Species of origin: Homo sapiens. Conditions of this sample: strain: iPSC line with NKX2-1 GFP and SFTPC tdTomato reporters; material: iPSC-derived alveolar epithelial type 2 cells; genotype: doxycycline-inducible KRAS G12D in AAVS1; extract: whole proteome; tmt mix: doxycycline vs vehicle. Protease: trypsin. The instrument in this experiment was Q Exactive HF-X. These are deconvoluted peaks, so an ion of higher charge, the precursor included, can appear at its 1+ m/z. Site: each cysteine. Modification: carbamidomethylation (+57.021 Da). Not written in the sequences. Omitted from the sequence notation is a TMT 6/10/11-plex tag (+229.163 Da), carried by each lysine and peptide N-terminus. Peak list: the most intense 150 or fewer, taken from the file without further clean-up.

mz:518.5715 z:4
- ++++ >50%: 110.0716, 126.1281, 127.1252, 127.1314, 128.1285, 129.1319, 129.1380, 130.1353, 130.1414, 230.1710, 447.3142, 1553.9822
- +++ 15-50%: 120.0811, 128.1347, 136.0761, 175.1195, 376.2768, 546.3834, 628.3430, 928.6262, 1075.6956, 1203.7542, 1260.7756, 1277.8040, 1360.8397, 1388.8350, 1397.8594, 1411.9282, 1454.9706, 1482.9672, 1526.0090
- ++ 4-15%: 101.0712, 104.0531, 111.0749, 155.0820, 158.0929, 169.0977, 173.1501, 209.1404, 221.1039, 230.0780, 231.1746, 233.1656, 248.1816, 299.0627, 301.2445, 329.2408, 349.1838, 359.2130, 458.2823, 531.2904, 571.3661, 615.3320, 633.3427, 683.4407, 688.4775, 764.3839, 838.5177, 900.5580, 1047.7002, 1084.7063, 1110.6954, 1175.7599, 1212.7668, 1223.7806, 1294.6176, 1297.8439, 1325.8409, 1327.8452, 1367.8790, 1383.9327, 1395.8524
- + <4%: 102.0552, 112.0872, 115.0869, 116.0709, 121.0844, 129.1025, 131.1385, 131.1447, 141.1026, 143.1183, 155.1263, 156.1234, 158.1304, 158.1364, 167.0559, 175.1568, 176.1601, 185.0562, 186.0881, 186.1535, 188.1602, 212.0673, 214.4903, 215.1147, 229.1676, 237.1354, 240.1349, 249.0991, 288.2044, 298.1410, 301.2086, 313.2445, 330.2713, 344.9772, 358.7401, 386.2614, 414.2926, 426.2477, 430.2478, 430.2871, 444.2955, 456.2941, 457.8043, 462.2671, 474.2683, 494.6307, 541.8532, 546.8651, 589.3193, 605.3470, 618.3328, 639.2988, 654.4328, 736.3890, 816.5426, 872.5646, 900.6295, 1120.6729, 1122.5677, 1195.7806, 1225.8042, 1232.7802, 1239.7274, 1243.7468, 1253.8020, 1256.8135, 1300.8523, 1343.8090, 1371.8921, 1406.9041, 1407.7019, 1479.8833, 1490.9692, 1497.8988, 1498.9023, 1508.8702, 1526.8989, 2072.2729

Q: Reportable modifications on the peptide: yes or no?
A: Negative.

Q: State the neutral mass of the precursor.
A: 2070.257 Da, i.e. (m/z − 1.00728) × 4.

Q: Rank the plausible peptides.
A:
1. VEIKFQGQHVAK (prob. 99%)

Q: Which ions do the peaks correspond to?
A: 376.2768 -> y1; 447.3142 -> y2; 546.3834 -> y3; 683.4407 -> y4; 329.2408 -> b1; 458.2823 -> b2; 571.3661 -> b3; 928.6262 -> b4; 1075.6956 -> b5; 1203.7542 -> b6; 1260.7756 -> b7; 1388.8350 -> b8; 426.2477 -> y6-NH3^2; 1243.7468 -> b7-NH3; 1508.8702 -> b9-NH3; 301.2445 -> a1; 430.2871 -> a2; 900.6295 -> a4; 1047.7002 -> a5; 1175.7599 -> a6; 1232.7802 -> a7; 1360.8397 -> a8; 101.0712 -> imm Q; 102.0552 -> imm E; 110.0716 -> imm H; 120.0811 -> imm F; 230.1710 -> intact tag; 126.1281 -> reporter; 127.1252 -> reporter; 127.1314 -> reporter; 128.1285 -> reporter; 128.1347 -> reporter; 129.1319 -> reporter; 129.1380 -> reporter; 130.1353 -> reporter; 130.1414 -> reporter; 131.1385 -> reporter; 131.1447 -> reporter; 111.0749 -> imm H M+1; 121.0844 -> imm F M+1; 231.1746 -> intact tag M+1